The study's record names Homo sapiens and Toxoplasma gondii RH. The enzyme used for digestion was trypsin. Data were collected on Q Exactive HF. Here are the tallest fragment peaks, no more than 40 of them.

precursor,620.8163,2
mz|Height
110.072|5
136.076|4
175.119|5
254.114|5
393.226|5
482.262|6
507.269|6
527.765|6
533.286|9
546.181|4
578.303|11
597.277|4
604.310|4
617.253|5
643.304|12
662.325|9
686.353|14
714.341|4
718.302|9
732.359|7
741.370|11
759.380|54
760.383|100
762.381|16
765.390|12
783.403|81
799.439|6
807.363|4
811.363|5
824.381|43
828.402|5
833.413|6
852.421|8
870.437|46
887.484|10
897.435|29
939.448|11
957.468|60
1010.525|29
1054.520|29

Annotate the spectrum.
482.262: y4 | 686.353: y6 +GF | 783.403: y7 +P | 870.437: y8 +S | 957.468: y9 +S | 1054.520: y10 +P | 527.765: y10^2+ | 765.390: y7-18 | 852.421: y8-18

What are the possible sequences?
VSPSSPGFSFTK
ID confidence: 0.99

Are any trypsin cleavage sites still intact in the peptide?
It has none.